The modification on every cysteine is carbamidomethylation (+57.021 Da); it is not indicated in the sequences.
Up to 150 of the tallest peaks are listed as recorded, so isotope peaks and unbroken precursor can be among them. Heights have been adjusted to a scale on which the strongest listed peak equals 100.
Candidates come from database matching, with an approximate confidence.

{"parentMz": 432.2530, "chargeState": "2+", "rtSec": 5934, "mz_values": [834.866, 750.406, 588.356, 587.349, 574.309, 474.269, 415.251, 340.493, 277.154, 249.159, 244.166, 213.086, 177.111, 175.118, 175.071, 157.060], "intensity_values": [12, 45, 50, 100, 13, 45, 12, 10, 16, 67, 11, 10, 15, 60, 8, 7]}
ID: IYLGLER
How sure: very strong
PTMs: none
Calculated mass: 862.4913 Da
Matched intensity: 80%
Backbone bonds with an ion: 4 of 6
Protein: Putative glucose-6-phosphate 1-epimerase (PA5422, Q9HTE2)
Protein positions: 230-236
Precursor neutral mass: 862.491 Da
Order not fixed by the main ion series: G4-E6
Assigned peaks: 175.118 [y_1], 249.159 [a_2], 277.154 [b_2], 474.269 [y_4], 587.349 [y_5], 588.356 [y_5 isotope], 750.406 [y_6]

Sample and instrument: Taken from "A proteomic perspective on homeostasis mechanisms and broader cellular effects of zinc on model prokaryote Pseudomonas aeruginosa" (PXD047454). The sample was sourced from Pseudomonas aeruginosa PAO1. Digested with trypsin. Instrument: Q Exactive.